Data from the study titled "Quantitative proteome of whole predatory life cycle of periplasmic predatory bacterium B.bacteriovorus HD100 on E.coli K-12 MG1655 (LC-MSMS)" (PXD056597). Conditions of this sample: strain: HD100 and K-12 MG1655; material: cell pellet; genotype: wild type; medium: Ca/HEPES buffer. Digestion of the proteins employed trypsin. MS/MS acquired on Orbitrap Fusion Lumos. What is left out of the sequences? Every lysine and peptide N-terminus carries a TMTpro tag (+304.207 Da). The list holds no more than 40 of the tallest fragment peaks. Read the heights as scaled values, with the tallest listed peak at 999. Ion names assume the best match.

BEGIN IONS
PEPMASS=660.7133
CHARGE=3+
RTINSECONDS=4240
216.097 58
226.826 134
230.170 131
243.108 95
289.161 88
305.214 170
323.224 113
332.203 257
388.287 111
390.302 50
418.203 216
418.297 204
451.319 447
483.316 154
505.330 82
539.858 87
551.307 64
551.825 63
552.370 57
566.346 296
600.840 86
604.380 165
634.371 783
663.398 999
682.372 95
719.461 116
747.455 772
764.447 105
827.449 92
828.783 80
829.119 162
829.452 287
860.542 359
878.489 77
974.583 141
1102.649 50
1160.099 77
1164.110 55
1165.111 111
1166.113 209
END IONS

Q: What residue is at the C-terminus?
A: K, lysine.

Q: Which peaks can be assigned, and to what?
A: 451.319: y1+ +K, 566.346: y2+ +D, 663.398: y3+ +P, 332.203: y3++, 764.447: y4+ +T, 878.489: y5+ +N, 418.297: b1+ +I, 505.330: b2+ +S, 634.371: b3+ +E, 747.455: b4+ +I, 860.542: b5+ +L, 974.583: b6+ +N, 1102.649: b7+ +Q, 390.302: a1+, 719.461: a4+, 216.097: internal-NT, 243.108: internal-NQ, 305.214: cleaved tag

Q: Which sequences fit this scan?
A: ISEILNQNTPDK
Reliability: 0.99

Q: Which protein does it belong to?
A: Protein phosphatase (Bd0397, Q6MQR3), residues 216 to 227.